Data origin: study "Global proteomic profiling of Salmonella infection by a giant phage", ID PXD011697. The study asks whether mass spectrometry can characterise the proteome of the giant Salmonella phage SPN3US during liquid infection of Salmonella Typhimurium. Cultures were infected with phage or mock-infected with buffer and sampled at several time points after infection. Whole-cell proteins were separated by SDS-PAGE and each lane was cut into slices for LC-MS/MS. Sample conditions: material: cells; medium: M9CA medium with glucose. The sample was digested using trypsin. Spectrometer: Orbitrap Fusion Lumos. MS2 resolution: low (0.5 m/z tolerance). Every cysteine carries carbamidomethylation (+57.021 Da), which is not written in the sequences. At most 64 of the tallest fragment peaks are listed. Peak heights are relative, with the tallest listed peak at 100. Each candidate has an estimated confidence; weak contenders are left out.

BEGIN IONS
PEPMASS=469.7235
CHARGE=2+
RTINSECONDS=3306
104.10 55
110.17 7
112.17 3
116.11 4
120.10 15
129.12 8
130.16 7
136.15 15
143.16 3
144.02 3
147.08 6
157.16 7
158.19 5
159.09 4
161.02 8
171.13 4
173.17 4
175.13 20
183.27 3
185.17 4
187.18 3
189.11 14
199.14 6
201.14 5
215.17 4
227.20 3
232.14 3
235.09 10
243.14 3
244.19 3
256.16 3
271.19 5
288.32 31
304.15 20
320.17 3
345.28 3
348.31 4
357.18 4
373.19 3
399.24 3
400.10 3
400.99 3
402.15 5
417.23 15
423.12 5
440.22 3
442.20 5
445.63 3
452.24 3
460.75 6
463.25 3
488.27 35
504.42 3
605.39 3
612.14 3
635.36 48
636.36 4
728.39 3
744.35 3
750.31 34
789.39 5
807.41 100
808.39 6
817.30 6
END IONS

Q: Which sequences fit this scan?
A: MGDFAELR
Assignment confidence: confident
Could also be: none

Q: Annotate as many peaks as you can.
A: 120.10 = immonium F, 157.16 = y1-H2O, 161.02 = a2, 171.13 = b2-H2O, 175.13 = y1, 189.11 = b2, 271.19 = y2-NH3, 288.32 = y2, 304.15 = b3, 399.24 = y3-H2O, 417.23 = y3, 488.27 = y4, 635.36 = y5, 636.36 = y5 13C, 750.31 = y6, 789.39 = y7-H2O, 807.41 = y7, 808.39 = y7 13C

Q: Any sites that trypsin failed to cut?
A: Missed cleavages: none.

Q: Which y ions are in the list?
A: y1, y2, y3, y4, y5, y6 and y7.

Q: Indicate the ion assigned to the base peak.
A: m/z 807.41, ion y7, the last 7 residues (GDFAELR), charge 1+.

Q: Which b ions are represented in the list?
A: b2 and b3.